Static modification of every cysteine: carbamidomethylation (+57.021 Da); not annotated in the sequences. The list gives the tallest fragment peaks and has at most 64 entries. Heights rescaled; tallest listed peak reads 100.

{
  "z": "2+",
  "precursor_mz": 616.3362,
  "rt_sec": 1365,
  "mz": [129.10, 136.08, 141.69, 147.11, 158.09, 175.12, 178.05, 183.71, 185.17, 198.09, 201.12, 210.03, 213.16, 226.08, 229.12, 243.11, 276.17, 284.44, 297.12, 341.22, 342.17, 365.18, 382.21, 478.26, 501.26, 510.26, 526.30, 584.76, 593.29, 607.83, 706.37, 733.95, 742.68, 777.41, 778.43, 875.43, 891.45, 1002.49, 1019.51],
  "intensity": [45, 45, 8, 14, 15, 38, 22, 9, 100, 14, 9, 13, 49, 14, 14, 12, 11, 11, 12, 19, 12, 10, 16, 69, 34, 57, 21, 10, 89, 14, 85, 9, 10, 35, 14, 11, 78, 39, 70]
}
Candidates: {"LVQNAIN[+0.9840]TTTR": "confident"}
PTMs: deamidation on N7
Chemical formula: C51H90N16O19
Calculated monoisotopic mass: 1230.6568 Da
Bonds covered: 8 of 10
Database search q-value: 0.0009
Protein match: Protein psiI (psiI, Q54I92)
Observed mass: 1230.658 Da
Order not fixed by the main ion series: L1-V2
Ion assignments: a2 185.17; y5 593.29; y6 706.37; y8 891.45; y9 1019.51; y4 478.26; y9^2+ 510.26; b2 213.16; y9-17 1002.49; y1 175.12; y7 777.41; y9-18^2+ 501.26; b5 526.30; b3 341.22; y1-17 158.09; IN[+0.9840] internal 229.12; prec-17^2+ 607.83; QN internal 243.11; y2 276.17; IN[+0.9840]-28 internal 201.12

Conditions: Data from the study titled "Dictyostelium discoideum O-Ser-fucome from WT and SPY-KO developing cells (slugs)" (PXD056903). The sample derives from Dictyostelium discoideum. Experimental condition: strain: AX3; genotype: wild type; treatment: immunoprecipitation with anti-O-Ser-fucose antibody; extract: anti-FOS immunoprecipitate. The protein sample was treated with trypsin for digestion. MS2 spectra: HCD, acquired on Q Exactive Plus.